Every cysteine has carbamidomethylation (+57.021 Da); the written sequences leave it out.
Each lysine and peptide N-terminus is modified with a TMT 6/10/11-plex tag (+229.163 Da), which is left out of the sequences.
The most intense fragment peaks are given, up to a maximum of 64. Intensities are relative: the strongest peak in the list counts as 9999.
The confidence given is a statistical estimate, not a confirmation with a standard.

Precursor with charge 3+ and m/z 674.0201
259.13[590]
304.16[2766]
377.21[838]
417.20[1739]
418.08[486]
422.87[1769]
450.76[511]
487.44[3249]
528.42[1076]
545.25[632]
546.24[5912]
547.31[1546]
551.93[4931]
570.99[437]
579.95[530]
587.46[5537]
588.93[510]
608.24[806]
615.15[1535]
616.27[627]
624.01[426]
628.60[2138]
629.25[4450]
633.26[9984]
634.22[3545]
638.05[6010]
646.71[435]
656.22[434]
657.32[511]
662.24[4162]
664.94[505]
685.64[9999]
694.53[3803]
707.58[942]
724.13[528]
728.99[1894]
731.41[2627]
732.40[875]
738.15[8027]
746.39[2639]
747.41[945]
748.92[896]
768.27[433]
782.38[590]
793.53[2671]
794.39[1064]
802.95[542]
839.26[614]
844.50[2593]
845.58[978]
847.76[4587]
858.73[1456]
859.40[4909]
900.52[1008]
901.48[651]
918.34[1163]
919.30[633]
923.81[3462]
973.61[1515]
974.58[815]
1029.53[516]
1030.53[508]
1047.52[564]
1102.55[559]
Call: FPAEGLEEATLSELER
Reliability: 0.99
Mods: only the fixed ones | Bonds covered: 13 of 15 | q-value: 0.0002 | From protein: phenylalanine--tRNA ligase (PAPYR_1320, A0ABQ8UX44) | Position in protein: 94-109
Peak identities: 304.16: y2; 377.21: b1; 417.20: y3; 418.08: y3 iso1; 422.87: b6^2; 450.76: y8-H2O^2; 487.44: b7^2; 545.25: b3; 546.24: y4; 547.31: y4 iso1; 551.93: b8^2; 579.95: y10-H2O^2; 587.46: b9^2; 588.93: y10^2; 633.26: y5; 634.22: y5 iso1; 638.05: b10^2; 664.94: y12-H2O^2; 685.64: b11-H2O^2; 694.53: b11^2; 728.99: b12-H2O^2; 731.41: b5; 732.40: b5 iso1; 738.15: b12^2 or y13^2; 746.39: y6; 747.41: y6 iso1; 793.53: b13-H2O^2; 844.50: b6; 845.58: b6 iso1; 859.40: b14^2; 918.34: y8; 919.30: y8 iso1; 923.81: b15^2; 973.61: b7; 974.58: b7 iso1; 1029.53: y9-H2O; 1047.52: y9; 1102.55: b8

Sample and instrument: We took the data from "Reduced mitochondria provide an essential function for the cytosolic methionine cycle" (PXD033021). Source species: Paratrimastix pyriformis. Sample details: material: cells; tmt channels: differential centrifugation subcellular fractions (LOPIT). Digestion protease: trypsin. The instrument was Orbitrap Fusion, and the fragmentation method was CID. Expect fragment mass errors of up to 0.5 m/z.